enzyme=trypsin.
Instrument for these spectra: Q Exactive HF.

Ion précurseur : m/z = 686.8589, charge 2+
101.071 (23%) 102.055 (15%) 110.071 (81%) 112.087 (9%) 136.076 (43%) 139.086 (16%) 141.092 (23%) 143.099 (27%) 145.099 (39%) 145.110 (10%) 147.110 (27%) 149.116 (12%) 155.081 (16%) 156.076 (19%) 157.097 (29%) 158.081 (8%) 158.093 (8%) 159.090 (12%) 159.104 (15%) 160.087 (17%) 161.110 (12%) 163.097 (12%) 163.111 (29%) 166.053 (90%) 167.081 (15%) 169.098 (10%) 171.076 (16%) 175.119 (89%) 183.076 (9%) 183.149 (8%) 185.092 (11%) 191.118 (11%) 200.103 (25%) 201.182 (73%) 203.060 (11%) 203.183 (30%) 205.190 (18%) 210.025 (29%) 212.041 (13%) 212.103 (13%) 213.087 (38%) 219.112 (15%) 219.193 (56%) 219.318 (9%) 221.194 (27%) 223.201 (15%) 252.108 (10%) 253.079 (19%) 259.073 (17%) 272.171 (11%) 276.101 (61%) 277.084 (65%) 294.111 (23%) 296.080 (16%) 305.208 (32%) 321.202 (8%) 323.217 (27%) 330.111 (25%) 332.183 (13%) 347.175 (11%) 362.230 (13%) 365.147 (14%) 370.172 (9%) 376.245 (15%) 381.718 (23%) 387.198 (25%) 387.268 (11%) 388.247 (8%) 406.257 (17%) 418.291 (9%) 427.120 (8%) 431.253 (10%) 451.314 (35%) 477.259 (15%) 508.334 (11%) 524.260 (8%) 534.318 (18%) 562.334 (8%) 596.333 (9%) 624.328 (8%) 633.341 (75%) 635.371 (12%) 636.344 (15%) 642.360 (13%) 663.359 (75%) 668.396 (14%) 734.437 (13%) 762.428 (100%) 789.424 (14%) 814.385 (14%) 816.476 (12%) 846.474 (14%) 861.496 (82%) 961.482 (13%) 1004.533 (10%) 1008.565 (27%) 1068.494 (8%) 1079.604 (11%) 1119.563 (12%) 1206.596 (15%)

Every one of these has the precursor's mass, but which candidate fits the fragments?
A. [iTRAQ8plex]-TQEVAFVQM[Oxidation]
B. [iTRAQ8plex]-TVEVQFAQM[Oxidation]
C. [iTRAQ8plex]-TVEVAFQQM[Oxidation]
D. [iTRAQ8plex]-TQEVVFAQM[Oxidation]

Final answer: D, [iTRAQ8plex]-TQEVVFAQM[Oxidation]. b and y ions matched in the spectrum: 7 for A, 7 for B, 4 for C and 10 for D.

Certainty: 0.99
Peak labels: 101.071 = Q immonium; 102.055 = E immonium; 166.053 = y1; 276.101 = y2-H2O; 277.084 = y2-NH3; 294.111 = y2; 365.147 = y3; 406.257 = b1; 534.318 = b2; 635.371 = a3; 663.359 = b3; 734.437 = a4; 762.428 = b4; 861.496 = b5; 1008.565 = b6; 1079.604 = b7